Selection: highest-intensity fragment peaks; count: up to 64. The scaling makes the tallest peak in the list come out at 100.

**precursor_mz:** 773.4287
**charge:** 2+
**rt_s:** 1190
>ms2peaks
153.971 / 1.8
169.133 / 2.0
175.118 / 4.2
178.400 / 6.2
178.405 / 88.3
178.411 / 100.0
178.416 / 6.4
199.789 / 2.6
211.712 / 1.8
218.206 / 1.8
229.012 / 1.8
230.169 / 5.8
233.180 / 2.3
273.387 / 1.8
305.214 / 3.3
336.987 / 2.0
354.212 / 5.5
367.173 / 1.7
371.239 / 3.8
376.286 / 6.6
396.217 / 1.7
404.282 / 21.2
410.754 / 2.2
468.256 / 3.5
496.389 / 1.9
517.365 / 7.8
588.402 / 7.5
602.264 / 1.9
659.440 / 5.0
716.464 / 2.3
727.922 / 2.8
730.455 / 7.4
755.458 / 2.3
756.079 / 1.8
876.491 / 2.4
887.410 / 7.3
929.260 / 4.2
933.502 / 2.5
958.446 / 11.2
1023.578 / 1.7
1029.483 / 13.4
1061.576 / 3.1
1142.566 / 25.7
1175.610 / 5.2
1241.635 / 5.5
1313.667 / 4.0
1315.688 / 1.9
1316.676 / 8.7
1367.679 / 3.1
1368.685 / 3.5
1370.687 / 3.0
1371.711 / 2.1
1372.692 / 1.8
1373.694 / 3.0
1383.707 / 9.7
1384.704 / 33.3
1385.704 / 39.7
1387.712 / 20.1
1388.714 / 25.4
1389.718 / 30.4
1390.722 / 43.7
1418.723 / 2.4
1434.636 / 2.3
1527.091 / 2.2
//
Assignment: [+304.2071]-VLAAGC[+57.0215]GQNPVR
Match confidence: very strong
Mods: a TMTpro tag on the N-terminus and carbamidomethylation on C6; Molecular formula: C59[13C]7H113N19[15N]2O19S; Calculated mass: 1544.8418 Da; Backbone bonds with an ion: 10 of 11; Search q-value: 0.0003; From protein: Acetyl-CoA acetyltransferase, cytosolic (ACAT2, Q9BWD1); Observed mass: 1544.843 Da; Termini: one end was not made by the enzyme; Residues whose order the peaks leave open: P10-V11
Assigned peaks: [(175.118, "y(1)"), (305.214, "tag ion"), (354.212, "y(3)-NH3"), (371.239, "y(3)"), (376.286, "a(1)"), (404.282, "b(1)"), (468.256, "y(4)-NH3"), (517.365, "b(2)"), (588.402, "b(3)"), (659.440, "b(4)"), (716.464, "b(5)"), (876.491, "b(6)"), (887.410, "y(8)"), (933.502, "b(7)"), (958.446, "y(9)"), (1029.483, "y(10)"), (1061.576, "b(8)"), (1142.566, "y(11)"), (1175.610, "b(9)")]

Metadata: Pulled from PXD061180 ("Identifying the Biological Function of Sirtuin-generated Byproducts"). The sample originates from Homo sapiens. Conditions of this sample: strain: HCT116; material: cell lysate; extract: soluble fraction after 48-58 °C heat gradient; multiplexed treatments: water control, O-acetyl-ADP-ribose, ADP-ribose, nicotinamide, NAD, AMP (1 mM each). Enzyme used for proteolysis: trypsin. Instrument used: Orbitrap Fusion Lumos. Fragmentation used: HCD.